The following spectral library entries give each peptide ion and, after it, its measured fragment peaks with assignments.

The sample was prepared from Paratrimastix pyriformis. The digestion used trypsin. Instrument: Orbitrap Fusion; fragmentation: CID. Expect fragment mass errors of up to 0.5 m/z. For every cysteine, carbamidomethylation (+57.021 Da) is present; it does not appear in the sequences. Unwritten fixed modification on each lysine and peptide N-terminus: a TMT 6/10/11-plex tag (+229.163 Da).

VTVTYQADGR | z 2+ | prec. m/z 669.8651
215.2 = 3% [y2-NH3]
230.2 = 14%
232.2 = 47% [y2]
233.2 = 1%
301.3 = 9% [a1]
329.3 = 17% [b1]
330.2 = 2%
347.2 = 2%
383.2 = 2%
386.3 = 3%
388.3 = 1%
401.3 = 2%
418.3 = 2%
430.4 = 8% [b2]
485.3 = 2%
501.4 = 2% [a3]
511.4 = 3% [b3-H2O]
517.2 = 2%
518.3 = 1%
529.3 = 13% [b3]
537.8 = 1%
546.2 = 3% [y5]
586.3 = 2%
612.3 = 4% [b4-H2O]
630.4 = 16% [b4]
637.8 = 4%
638.8 = 2%
648.1 = 27%
651.6 = 1%
652.6 = 1%
654.2 = 4%
657.2 = 2%
658.0 = 2%
660.9 = 25% [p-H2O 2+]
661.9 = 3%
709.2 = 6% [y6]
765.3 = 1%
775.4 = 4% [b5-H2O]
793.6 = 11% [b5]
810.4 = 17% [y7]
821.3 = 2%
822.3 = 1%
874.7 = 2%
893.5 = 2% [a6]
909.4 = 10% [y8]
921.5 = 14% [b6]
922.7 = 1%
992.7 = 12% [b7]
1010.7 = 49% [y9]
1063.6 = 2%
1089.6 = 2%
1090.6 = 2%
1106.9 = 3%
1107.6 = 100% [b8]
1108.5 = 10% [b8 M+1]
1109.6 = 13%
1111.1 = 1%
1163.7 = 1%
1164.7 = 7% [b9]
1180.6 = 15%
1181.7 = 19%
1182.7 = 4%
1183.6 = 5%
1184.6 = 5%
Confidence: very high, 99%

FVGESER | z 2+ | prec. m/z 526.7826
158.2 = 6%
175.1 = 28% [y1]
176.0 = 2%
217.1 = 3%
230.2 = 19%
248.4 = 2%
269.2 = 4%
287.3 = 3%
304.2 = 3% [y2]
338.1 = 3%
349.3 = 11% [a1]
356.2 = 7%
373.1 = 2% [y3-H2O]
374.2 = 7% [y3-NH3]
376.7 = 2%
377.3 = 25% [b1]
391.2 = 66% [y3]
392.2 = 3% [y3 M+1]
416.7 = 2%
430.8 = 3%
437.8 = 2%
444.8 = 2%
448.4 = 4% [a2]
476.3 = 22% [b2]
477.1 = 2% [b2 M+1]
491.3 = 3%
494.0 = 3%
494.7 = 2%
496.9 = 3%
500.2 = 2%
502.6 = 7%
503.5 = 4%
505.7 = 6%
508.9 = 5%
511.8 = 7%
517.8 = 32% [p-H2O 2+]
518.7 = 2%
520.2 = 3% [y4]
533.3 = 7% [b3]
560.2 = 2%
577.2 = 20% [y5]
619.8 = 3%
634.4 = 12% [a4]
650.4 = 3%
661.5 = 3%
662.4 = 100% [b4]
664.0 = 2%
676.3 = 33% [y6]
731.4 = 6% [b5-H2O]
749.4 = 24% [b5]
823.4 = 17%
850.4 = 11% [a6]
851.5 = 2%
860.5 = 12% [b6-H2O]
877.3 = 3%
878.4 = 70% [b6]
879.8 = 2%
880.4 = 3%
894.4 = 32%
895.5 = 38%
896.5 = 12%
897.4 = 13%
898.4 = 26%
899.5 = 2%
Confidence: very high, 99%

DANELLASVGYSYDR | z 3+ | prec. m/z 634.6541
290.2 = 5% [y2]
376.3 = 9%
386.7 = 9% [b5 2+]
443.4 = 32% [b6 2+]
453.2 = 24% [y3]
454.2 = 6% [y3 M+1]
473.6 = 3% [y8 2+]
478.9 = 45% [b7 2+]
500.1 = 3%
509.2 = 5% [y9 2+]
513.3 = 37% [b8-H2O 2+ or b3-NH3]
513.9 = 17%
514.6 = 3%
522.4 = 24% [b8 2+]
540.2 = 19% [y4]
541.3 = 7% [y4 M+1]
549.4 = 8%
562.7 = 98% [b9-H2O 2+]
563.4 = 84%
565.2 = 4%
569.0 = 6%
571.9 = 31% [b9 2+]
572.9 = 5%
582.7 = 7%
600.2 = 53% [b10 2+]
600.9 = 41%
601.7 = 3%
618.8 = 4%
620.3 = 4%
622.9 = 10%
624.7 = 4%
626.3 = 22%
628.8 = 4%
650.3 = 3%
659.4 = 10% [b4]
663.0 = 6%
664.0 = 3%
681.8 = 20% [b11 2+]
682.5 = 15%
703.2 = 31% [y5]
704.4 = 19% [y5 M+1]
715.7 = 5%
724.1 = 3%
725.3 = 14% [b12 2+]
726.0 = 23%
728.5 = 3%
742.3 = 3% [y6-H2O]
760.2 = 100% [y6]
761.4 = 50% [y6 M+1]
763.9 = 9%
772.3 = 11% [b5]
773.4 = 5% [b5 M+1]
798.2 = 13%
807.0 = 4% [b13 2+]
859.3 = 8% [y7]
860.4 = 4% [y7 M+1]
885.3 = 5% [b6]
886.2 = 4%
946.4 = 9% [y8]
947.5 = 4% [y8 M+1]
956.8 = 6%
1017.5 = 4% [y9]
1025.6 = 11% [b8-H2O]
1026.6 = 5% [b8-H2O M+1]
Confidence: very high, 99%